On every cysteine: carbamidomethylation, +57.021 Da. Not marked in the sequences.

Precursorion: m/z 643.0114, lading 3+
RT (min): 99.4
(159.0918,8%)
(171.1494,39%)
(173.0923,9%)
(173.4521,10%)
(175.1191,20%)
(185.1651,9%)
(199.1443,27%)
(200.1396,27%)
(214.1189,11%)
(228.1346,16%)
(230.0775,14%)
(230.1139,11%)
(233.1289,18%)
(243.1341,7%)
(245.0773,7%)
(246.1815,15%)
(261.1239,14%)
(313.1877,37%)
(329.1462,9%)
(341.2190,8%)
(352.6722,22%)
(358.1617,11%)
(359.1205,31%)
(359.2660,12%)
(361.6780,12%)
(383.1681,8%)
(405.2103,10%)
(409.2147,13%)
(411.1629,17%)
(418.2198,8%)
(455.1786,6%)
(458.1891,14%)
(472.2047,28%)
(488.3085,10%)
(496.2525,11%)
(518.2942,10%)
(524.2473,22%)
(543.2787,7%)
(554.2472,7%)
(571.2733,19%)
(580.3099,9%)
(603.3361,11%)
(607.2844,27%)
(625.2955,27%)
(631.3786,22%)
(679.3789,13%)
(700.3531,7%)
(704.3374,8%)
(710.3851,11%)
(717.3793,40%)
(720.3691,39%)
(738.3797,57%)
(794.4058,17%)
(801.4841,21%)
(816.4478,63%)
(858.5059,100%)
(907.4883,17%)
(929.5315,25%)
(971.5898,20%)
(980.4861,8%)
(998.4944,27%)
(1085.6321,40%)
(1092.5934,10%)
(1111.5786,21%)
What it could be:
* GTDHITLPYIVNDELVK (99%)
PTMs: none | Theoretical neutral mass: 1926.0098 Da | Share of listed intensity explained: 47% | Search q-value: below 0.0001 | From protein: Urocanate hydratase (hutU, D5RDU2) | Species: Fusobacterium nucleatum | Residues whose order the peaks leave open: G1-H4, V16-K17
Fragment annotation:
y2 246.1815
VND internal 329.1462
DEL internal 358.1617
NDE internal 359.1205
y3 359.2660
a4 383.1681
b8-H2O^2 409.2147
b4 411.1629
b8^2 418.2198
VNDE internal 458.1891
NDEL internal 472.2047
y4 488.3085
a5 496.2525
b5 524.2473
y5 603.3361
b6-H2O 607.2844
b6 625.2955
y6-NH3 700.3531
a7 710.3851
y6 717.3793
b13^2 720.3691
b7 738.3797
y7 816.4478
y8 929.5315
b9-H2O 980.4861
b9 998.4944
y9 1092.5934
b10 1111.5786
Another precursor seems to contribute: VVNLGGILITER (2+, m/z 642.39): y1 175.1191, b2 199.1443, b3 313.1877, y3 405.2103, y4 518.2942, y5 631.3786, y7 801.4841, y8 858.5059, y9 971.5898, y10 1085.6321

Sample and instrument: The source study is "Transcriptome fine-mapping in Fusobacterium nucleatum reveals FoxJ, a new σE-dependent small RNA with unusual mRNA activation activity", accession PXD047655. The biological source of the sample is Fusobacterium nucleatum subsp. nucleatum ATCC 23726. Sample conditions: strain: ATCC 23726; material: cells; genome: NZ_CP028109.1. Cleaved with trypsin. Instrument = Orbitrap Fusion; fragmentation = HCD.